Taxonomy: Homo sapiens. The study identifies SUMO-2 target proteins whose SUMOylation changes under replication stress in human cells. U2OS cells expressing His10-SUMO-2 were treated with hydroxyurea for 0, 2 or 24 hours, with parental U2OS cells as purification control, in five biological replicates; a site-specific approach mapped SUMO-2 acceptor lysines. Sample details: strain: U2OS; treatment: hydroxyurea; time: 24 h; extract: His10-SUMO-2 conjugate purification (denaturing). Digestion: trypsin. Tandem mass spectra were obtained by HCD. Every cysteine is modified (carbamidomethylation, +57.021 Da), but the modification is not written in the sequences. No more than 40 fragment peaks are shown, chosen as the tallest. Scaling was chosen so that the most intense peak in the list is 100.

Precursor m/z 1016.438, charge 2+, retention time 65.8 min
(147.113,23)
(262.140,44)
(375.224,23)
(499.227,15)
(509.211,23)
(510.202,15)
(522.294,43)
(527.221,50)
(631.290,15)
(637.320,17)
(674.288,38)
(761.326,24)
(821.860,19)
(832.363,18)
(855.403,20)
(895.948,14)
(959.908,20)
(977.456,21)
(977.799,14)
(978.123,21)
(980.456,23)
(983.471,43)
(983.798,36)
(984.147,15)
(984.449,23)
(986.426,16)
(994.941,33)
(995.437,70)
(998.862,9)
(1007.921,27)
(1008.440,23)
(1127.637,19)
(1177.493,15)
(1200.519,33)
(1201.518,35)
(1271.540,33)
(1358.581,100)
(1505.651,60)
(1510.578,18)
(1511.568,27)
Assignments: y12 1358.581 | y13 1505.651 | b5 527.221 | y2 262.140 | y4 522.294 | b6 674.288 | y10 13C 1201.518 | y10 1200.519 | y11 1271.540 | p-NH3^2 1007.921 | b7 761.326 | b5-H2O 509.211 | y3 375.224 | y8 984.449 | y1 147.113 | y7 855.403 | y14^2 821.860 | b14 1510.578 | b8 832.363 | y5 637.320 | a5 499.227 | b11 1177.493
Candidate sequences:
1. (+43.01)-ATSSHFSASEESMDFLDK | 0.99
Molecular formula: C85H126N22O34S | Calculated monoisotopic mass: 2030.8528 Da | Share of listed intensity explained: 62% | Bond coverage: 12 of 17 | Order not shown by the fragments: A1-S4, S9-E10, S12-M13